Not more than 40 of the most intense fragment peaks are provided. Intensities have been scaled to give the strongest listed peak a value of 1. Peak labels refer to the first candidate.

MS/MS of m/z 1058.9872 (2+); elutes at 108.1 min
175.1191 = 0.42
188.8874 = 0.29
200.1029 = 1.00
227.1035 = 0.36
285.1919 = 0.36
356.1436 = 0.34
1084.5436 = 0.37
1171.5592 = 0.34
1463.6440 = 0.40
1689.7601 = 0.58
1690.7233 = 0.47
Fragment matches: y1 +R (175.1191), y11 (1171.5592), y15 (1689.7601), b3 +AAG (200.1029), internal PE (227.1035), internal PEE (356.1436)
Top hit: AAGIDPEEYSGFAFGMGIER (prob. 90%)
Chemical formula: C94H137N23O31S
Monoisotopic mass: 2115.9572 Da
Bond coverage: 4 of 19
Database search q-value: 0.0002
From protein: Phenylalanine--tRNA ligase alpha subunit (pheS, A0A147F447)
Precursor neutral mass: 2115.960 Da
Residues the ladder does not order: A1-G3, I4-D5, P6-Y9, S10-E19

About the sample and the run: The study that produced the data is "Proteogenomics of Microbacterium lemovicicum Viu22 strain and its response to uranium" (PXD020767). Derived from Microbacterium sp. LEw-1055. The sample: strain: Viu22. Protein digestion was performed with trypsin. The spectra were recorded on Q Exactive HF.